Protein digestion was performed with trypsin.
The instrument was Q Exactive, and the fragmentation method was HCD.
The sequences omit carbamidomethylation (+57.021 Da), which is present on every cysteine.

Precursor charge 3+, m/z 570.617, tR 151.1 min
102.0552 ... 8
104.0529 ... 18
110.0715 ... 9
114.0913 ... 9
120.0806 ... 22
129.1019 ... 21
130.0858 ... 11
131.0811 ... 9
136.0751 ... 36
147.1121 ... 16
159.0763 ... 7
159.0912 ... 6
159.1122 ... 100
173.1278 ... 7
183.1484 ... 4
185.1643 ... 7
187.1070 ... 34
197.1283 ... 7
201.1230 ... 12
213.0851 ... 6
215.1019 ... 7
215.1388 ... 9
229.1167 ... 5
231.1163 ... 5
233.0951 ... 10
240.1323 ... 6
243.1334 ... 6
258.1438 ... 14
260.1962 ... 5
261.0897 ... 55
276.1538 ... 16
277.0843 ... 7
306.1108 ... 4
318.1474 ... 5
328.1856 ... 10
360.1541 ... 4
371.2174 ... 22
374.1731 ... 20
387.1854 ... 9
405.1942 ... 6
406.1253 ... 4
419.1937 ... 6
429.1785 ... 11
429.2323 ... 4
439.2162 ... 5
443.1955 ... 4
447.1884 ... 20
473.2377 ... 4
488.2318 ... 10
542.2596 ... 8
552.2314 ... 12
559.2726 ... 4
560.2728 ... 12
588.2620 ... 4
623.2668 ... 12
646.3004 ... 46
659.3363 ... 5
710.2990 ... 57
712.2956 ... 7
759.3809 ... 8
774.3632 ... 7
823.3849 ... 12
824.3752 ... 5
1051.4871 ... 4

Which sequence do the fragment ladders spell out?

The neutral mass of the precursor (m/z 570.617, 3+) is 1708.829 Da.

y ions in order from the C-terminus, measured from water plus a proton (19.018):
y1 147.1121: +128.0943 = K
y2 276.1538: +129.0417 = E
y3 405.1942: +129.0404 = E
y4 552.2314: +147.0372 = M(+15.99)
y5 623.2668: +71.0354 = A
y6 710.2990: +87.0322 = S
y7 823.3849: +113.0859 = L/I
y9 1051.4871: +228.1022 = a gap that fits D + L/I, or E + V, or M + P, or N + N (order open)
Last y -> MH+ (whole peptide): 658.35 = a stretch of undetermined residues

b series from the N-terminal end, starting value H+ (1.007):
b2 187.1070: +186.0997 = a gap that fits S + V (order open)
b3 318.1474: +131.0404 = M
b4 447.1884: +129.0410 = E
b5 560.2728: +113.0844 = L/I
b6 659.3363: +99.0635 = V
b7 774.3632: +115.0269 = D

Across the two ladders, b 774.3632 to the complement of y 823.3849: 113.10 = L/I

These singly charged ions give only part of the sequence: <186.0997>MELVDLLSAM(+15.99)EEK. Any L could be I.

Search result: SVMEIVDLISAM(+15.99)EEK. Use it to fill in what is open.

- SV: calculated 186.100, observed 186.0997
Calculated mass 1708.826 Da; observed 1708.829 Da.

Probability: 0.99
Assigned peaks:
* 159.1122 = a2
* 710.2990 = y6
* 261.0897 = internal ME
* 646.3004 = y6-CH4SO
* 187.1070 = b2
* 129.1019 = y1-H2O
* 447.1884 = b4
* 374.1731 = internal MEI
* 104.0529 = imm. M
* 147.1121 = y1
* 276.1538 = y2
* 258.1438 = y2-H2O
* 552.2314 = y4
* 823.3849 = y7
* 560.2728 = b5
* 623.2668 = y5
* 201.1230 = internal IS
* 429.1785 = b4-H2O
* 130.0858 = y1-NH3
* 328.1856 = internal IVD
* 488.2318 = y4-CH4SO
* 233.0951 = internal ME-CO
* 387.1854 = y3-H2O
* 131.0811 = internal SA-CO
* 215.1388 = internal EI-CO
* 759.3809 = y7-CH4SO
* 102.0552 = imm. E
* 542.2596 = b5-H2O
* 159.0763 = internal SA
* 215.1019 = internal VD
* 173.1278 = internal IS-CO
* 774.3632 = b7
* 277.0843 = internal M(+15.99)E
* 243.1334 = internal EI
* 405.1942 = y3
* 419.1937 = a4
* 318.1474 = b3
* 659.3363 = b6
* 229.1167 = internal DL
* 231.1163 = internal VM
* 559.2726 = y5-CH4SO
* 406.1253 = internal M(+15.99)EE
* 473.2377 = internal VMEI
* 429.2323 = internal DLIS
* 360.1541 = internal VME
* 306.1108 = internal SAM(+15.99)
* 1051.4871 = y9